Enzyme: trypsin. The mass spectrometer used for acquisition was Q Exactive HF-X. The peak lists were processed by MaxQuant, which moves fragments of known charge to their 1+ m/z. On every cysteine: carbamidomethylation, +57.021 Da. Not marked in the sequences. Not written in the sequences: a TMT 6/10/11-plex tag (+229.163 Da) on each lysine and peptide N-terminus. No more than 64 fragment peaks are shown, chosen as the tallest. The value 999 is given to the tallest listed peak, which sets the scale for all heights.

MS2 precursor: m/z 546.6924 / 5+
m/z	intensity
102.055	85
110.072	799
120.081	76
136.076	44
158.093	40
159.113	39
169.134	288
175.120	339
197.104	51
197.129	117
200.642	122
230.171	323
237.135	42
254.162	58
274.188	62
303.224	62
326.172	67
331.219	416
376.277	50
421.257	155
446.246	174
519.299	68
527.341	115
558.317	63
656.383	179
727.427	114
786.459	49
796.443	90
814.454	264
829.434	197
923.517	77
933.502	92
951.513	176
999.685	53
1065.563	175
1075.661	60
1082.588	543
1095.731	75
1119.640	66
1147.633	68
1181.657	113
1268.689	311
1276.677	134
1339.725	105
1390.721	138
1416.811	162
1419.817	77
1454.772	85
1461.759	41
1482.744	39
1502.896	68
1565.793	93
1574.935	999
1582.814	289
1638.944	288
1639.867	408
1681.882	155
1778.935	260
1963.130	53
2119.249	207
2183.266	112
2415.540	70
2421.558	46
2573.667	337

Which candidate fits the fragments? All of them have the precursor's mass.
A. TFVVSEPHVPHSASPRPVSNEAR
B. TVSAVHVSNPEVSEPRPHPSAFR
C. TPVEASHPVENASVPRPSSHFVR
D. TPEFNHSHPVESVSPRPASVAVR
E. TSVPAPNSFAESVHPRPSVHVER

Select C (TPVEASHPVENASVPRPSSHFVR). A count of matched b and y ions gives 2 for A, 2 for B, 22 for C, 3 for D and 2 for E.

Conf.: 0.99
Fragment annotation: 102.06 -> imm(E); 110.07 -> imm(H); 120.08 -> imm(F); 158.09 -> y1-NH3+; 169.13 -> internal PV-CO; 175.12 -> y1+; 197.13 -> internal PV; 230.17 -> cleaved tag; 254.16 -> internal PR; 274.19 -> y2+; 303.22 -> a1+; 326.17 -> internal PVE; 331.22 -> b1+; 421.26 -> y3+; 527.34 -> b3+; 558.32 -> y4+; 656.38 -> b4+; 727.43 -> b5+; 786.46 -> a6+; 796.44 -> b6-H2O+; 814.45 -> b6+; 829.43 -> y7+; 923.52 -> a7+; 933.50 -> b7-H2O+; 951.51 -> b7+; 1065.56 -> y9-NH3+; 1082.59 -> y9+; 1119.64 -> a9+; 1147.63 -> b9+; 1181.66 -> y10+; 1268.69 -> y11+; 1276.68 -> b10+; 1339.73 -> y12+; 1390.72 -> b11+; 1461.76 -> b12+; 1565.79 -> y14-NH3+; 1582.81 -> y14+; 1681.88 -> y15+; 1778.94 -> y16+